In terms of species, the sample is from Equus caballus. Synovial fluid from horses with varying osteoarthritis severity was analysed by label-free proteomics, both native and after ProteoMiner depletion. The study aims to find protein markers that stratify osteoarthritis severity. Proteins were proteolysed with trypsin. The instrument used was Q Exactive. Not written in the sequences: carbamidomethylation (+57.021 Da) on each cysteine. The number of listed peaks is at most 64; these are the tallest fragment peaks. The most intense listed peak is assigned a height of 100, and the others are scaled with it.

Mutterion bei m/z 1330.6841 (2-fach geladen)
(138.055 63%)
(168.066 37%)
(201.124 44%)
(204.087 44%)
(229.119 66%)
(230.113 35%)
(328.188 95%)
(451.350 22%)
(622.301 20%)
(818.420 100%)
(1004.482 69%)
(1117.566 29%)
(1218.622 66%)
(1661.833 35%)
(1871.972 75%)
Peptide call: DIVMTQTPLCLAVTLGEPVSISCR (prob. 90%)
Backbone bonds with an ion: 9 of 23
Protein: Ig-like domain-containing protein (A0A3Q2GTT0)
Position in protein: 1-24
Organism: Equus caballus
Fragment assignments:
ion	m/z
a2	201.124
b2	229.119
int TQ	230.113
b3	328.188
y5	622.301
y7	818.420
y9	1004.482
y10	1117.566
y11	1218.622
y15	1661.833
y17	1871.972